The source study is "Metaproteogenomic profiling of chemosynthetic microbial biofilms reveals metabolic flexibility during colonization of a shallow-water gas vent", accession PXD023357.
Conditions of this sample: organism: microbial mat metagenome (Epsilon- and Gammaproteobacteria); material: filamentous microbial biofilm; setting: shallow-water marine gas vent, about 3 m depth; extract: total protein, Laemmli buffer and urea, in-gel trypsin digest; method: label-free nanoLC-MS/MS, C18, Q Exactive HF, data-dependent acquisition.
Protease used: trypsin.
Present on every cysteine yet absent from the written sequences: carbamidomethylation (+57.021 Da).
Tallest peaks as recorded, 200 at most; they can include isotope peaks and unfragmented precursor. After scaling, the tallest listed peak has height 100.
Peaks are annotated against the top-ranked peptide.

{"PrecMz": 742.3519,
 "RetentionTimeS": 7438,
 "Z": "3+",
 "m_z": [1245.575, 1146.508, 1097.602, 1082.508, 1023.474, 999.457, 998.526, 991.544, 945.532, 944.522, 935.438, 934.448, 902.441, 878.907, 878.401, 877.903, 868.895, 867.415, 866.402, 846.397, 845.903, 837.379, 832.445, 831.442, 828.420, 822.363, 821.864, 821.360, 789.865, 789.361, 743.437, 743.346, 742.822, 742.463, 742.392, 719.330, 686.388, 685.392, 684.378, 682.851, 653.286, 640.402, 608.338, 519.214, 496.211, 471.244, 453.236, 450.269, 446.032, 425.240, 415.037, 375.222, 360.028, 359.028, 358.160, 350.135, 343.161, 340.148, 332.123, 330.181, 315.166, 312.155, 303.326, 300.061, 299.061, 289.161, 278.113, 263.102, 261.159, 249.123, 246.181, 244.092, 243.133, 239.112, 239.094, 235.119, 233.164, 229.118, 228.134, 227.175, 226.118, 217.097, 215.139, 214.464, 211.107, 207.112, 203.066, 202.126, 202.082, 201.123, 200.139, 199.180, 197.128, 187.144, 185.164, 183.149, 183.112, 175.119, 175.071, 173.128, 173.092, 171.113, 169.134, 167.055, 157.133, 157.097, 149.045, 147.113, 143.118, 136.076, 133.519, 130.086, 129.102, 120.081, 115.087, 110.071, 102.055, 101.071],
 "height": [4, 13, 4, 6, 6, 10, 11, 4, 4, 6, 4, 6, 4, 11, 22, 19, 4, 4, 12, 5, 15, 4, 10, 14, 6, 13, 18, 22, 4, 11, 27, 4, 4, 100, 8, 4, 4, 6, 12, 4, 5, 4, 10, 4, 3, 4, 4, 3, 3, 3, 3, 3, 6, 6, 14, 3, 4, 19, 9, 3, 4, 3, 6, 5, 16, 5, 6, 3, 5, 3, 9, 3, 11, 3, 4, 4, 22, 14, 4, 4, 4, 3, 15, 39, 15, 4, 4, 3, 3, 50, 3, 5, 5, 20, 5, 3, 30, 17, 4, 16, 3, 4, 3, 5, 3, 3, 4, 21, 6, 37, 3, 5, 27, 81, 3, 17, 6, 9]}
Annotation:
- y1, 147.113
- y2, 246.181
- y3 2+, 197.128
- y4, 450.269
- y6, 608.338
- y10, 1146.508
- y11, 1245.575
- y15 2+, 821.360
- y16 2+, 877.903
- y17 2+, 934.448
- b2, 229.118
- b3, 358.160
- b4, 471.244
- y1-H2O, 129.102
- y1-NH3, 130.086
- y10-CH4SO, 1082.508
- y15-CH4SO 2+, 789.361
- y16-CH4SO 2+, 845.903
- y16-H2O 2+, 868.895
- b2-H2O, 211.107
- b3-H2O, 340.148
- b4-H2O, 453.236
- a1, 102.055
- a2, 201.123
- imm H, 110.071
- imm F, 120.081
- a2 iso1, 202.126
- y15-CH4SO 2+ iso1, 789.865
- y15 2+ iso1, 821.864
- y15 2+ iso2, 822.363
- y16 2+ iso1, 878.401
- y16 2+ iso2, 878.907
Candidate: EVEIIGDSHVDM[+15.9949]EFGTGFVK
Certainty: 0.98
PTMs: oxidation on M12
Theoretical neutral mass: 2224.0358 Da
Intensity explained: 40%
Bond coverage: 11 of 19
Residues whose order the peaks leave open: E1-V2, G6-H9, D11-F14, G15-T16